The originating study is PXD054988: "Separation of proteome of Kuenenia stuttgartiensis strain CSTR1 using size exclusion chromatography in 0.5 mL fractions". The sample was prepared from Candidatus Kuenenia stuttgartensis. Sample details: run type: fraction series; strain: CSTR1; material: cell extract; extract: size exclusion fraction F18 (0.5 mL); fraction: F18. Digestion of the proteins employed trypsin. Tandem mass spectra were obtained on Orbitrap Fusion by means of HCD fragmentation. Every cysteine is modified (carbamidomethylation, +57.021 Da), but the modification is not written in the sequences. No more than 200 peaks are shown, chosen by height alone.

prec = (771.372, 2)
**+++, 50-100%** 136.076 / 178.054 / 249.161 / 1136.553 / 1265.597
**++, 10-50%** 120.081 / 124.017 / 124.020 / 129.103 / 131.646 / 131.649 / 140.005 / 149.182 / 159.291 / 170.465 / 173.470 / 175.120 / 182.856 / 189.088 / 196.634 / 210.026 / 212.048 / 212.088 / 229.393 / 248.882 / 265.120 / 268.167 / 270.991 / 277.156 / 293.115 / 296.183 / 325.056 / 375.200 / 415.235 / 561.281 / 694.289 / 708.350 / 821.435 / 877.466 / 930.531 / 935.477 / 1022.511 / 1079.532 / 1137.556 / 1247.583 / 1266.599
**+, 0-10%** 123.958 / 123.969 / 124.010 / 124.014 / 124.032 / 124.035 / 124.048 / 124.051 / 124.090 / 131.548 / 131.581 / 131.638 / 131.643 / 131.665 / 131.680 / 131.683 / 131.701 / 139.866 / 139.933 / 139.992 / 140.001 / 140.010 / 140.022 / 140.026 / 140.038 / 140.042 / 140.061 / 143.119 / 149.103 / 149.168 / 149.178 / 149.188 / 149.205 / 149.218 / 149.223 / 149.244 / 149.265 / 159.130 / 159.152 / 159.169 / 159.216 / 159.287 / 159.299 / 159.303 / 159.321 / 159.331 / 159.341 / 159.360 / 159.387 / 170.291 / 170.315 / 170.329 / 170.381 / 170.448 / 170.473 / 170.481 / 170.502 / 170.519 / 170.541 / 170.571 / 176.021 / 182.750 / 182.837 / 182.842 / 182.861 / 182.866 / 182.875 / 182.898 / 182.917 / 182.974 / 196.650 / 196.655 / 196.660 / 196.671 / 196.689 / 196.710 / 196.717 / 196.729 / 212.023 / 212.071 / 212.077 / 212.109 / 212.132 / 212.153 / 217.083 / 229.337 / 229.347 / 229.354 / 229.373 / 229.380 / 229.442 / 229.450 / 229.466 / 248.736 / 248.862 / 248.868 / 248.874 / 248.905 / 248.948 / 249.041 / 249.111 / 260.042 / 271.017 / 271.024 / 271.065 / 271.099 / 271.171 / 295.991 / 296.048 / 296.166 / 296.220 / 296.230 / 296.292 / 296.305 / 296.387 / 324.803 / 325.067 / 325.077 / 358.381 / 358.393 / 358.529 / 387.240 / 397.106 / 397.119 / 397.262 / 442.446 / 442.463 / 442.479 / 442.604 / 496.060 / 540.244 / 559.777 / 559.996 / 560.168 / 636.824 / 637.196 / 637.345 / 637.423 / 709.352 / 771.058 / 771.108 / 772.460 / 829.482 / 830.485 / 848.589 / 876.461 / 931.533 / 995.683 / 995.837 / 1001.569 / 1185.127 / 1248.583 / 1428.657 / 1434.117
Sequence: LYEGGSNLFWAER - 0.99
Formula: C71H100N18O21
Calculated mass: 1540.7310 Da
Bond coverage: 11 of 12
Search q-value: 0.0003
Protein's organism: Kuenenia stuttgartiensis
Observed mass: 1540.729 Da
Peptide ends: one end was not made by the enzyme
Order not shown by the fragments: A11-E12
Fragment assignments: 175.12 y1, 375.20 y3, 561.28 y4, 708.35 y5, 821.44 y6, 935.48 y7, 1022.51 y8, 1079.53 y9, 1136.55 y10, 1265.60 y11, 1428.66 y12, 277.16 b2, 559.78 y10-H2O^2, 1247.58 y11-H2O, 249.16 a2, 120.08 imm. F, 136.08 imm. Y, 709.35 y5 isotope, 1137.56 y10 isotope, 1248.58 y11-H2O isotope, 1266.60 y11 isotope